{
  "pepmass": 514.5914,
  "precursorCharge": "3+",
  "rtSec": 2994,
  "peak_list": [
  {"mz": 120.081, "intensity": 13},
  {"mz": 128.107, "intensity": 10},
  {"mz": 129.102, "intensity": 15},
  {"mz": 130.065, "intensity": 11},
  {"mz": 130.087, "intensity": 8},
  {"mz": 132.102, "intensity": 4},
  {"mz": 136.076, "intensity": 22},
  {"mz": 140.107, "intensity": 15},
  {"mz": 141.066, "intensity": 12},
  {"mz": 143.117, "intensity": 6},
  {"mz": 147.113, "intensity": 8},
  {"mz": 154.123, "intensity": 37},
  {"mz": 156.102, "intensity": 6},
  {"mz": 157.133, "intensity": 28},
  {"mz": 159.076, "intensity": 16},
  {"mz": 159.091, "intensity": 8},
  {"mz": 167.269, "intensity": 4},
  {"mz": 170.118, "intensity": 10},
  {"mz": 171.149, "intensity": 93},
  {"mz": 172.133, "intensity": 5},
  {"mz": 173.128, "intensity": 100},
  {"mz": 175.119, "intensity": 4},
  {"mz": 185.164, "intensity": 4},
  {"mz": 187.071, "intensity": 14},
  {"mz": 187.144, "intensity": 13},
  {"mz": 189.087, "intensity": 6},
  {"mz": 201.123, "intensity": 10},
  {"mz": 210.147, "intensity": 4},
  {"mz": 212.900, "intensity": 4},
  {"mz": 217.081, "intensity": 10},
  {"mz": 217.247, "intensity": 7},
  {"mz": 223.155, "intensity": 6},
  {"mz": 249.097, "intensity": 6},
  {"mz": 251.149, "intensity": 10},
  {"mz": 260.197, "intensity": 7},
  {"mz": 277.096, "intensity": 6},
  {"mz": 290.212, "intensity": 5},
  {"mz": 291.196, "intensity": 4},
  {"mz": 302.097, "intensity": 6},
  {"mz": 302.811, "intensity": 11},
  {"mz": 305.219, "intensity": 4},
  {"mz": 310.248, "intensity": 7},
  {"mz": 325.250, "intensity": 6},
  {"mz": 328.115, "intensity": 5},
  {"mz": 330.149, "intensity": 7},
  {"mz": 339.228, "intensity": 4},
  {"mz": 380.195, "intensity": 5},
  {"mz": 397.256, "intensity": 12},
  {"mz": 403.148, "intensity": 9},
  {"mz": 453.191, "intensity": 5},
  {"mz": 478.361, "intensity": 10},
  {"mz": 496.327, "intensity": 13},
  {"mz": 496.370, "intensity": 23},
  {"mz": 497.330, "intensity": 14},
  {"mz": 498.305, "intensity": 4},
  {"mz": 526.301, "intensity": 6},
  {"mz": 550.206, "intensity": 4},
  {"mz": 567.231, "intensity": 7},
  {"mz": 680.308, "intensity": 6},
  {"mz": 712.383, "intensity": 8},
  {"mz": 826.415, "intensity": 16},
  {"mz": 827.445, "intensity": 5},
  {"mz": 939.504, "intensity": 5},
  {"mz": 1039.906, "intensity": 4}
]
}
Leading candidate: SLGEDTLNWEHLK, 0.99
Modified residues: none
Formula: C68H104N18O23
Theoretical neutral mass: 1540.7522 Da
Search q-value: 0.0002
Cleavage: one end was not made by the enzyme
Residues the ladder does not order: S1-L2, G3-T6
Ion assignments: [(147.113, "y1"), (260.197, "y2"), (397.256, "y3"), (526.301, "y4"), (712.383, "y5"), (826.415, "y6"), (939.504, "y7"), (201.123, "b2"), (129.102, "y1-H2O"), (130.087, "y1-NH3"), (173.128, "a2"), (302.097, "GED internal"), (380.195, "EHL internal"), (403.148, "GEDT internal"), (453.191, "WEH internal"), (567.231, "NWEH internal"), (159.091, "Imm-W")]

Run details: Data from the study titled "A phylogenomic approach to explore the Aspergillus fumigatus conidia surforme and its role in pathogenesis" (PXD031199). Trypsin shaving of 1e9 conidia for 5 min at 37 C, filtered, acidified, dried; nanoLC (C18, 90 min gradient) on Q Exactive HF, Top15 DDA, positive mode. Recorded for this sample: material: conidial surface peptides (trypsin shaving); medium: potato dextrose agar. Protease for the digest: trypsin. Data were collected on Q Exactive HF.